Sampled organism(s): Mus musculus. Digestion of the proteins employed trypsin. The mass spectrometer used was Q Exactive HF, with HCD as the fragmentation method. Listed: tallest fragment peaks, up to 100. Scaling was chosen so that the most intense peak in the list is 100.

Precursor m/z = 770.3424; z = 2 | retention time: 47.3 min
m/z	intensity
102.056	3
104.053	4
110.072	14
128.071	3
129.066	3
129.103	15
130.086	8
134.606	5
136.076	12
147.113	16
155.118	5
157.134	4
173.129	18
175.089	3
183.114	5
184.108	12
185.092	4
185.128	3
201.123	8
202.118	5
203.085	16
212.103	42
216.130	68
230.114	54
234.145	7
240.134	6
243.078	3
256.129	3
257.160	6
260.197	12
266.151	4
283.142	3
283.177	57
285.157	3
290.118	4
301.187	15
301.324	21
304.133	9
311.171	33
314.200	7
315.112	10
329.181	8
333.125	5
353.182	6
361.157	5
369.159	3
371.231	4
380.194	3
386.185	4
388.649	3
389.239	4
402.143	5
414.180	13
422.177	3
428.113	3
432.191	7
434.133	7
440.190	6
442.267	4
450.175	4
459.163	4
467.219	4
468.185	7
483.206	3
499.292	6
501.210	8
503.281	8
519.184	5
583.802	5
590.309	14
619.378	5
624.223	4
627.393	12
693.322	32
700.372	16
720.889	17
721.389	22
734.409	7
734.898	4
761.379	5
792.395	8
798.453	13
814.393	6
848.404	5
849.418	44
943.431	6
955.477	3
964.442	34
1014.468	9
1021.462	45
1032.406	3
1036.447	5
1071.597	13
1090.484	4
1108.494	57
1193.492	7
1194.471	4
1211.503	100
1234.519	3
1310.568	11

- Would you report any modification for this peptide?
  The answer is yes: deamidation on N8.

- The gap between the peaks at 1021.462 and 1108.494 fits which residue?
  For a gap of 87.032, the match is serine (S), with residue mass 87.032.

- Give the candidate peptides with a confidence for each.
  AGTVCSGN[Deamidated]GVCSNELK
Confidence: confident, 99%
Competing matches: n/a

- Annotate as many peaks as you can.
  102.056 → immonium E
129.066 → b2
129.103 → y1-H2O
130.086 → y1-NH3
147.113 → y1
173.129 → int. TV-CO
175.089 → int. VC-CO
183.114 → int. TV-H2O
201.123 → int. TV
202.118 → a3
203.085 → int. VC
212.103 → b3-H2O
230.114 → b3
260.197 → y2
290.118 → int. VCS
301.187 → a4
304.133 → int. TVC
311.171 → b4-H2O
329.181 → b4
371.231 → y3-H2O
389.239 → y3
414.180 → b5-H2O
432.191 → b5
434.133 → int. CSNE
501.210 → b6-H2O
503.281 → y4
590.309 → y5
693.322 → y6
792.395 → y7
849.418 → y8
964.442 → y9
1021.462 → y10
1090.484 → y11-H2O
1108.494 → y11
1193.492 → y12-H2O
1194.471 → y12-NH3
1211.503 → y12
1310.568 → y13

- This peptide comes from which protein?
  Disintegrin and metalloproteinase domain-containing protein 22 (Adam22, Q9R1V6), residues 682 to 697.

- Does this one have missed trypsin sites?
  Zero missed sites.

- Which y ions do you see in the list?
  y1, y2, y3, y4, y5, y6, y7, y8, y9, y10, y11, y12 and y13.

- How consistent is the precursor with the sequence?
  Error in ppm: -0.2 (calculated m/z 770.3425).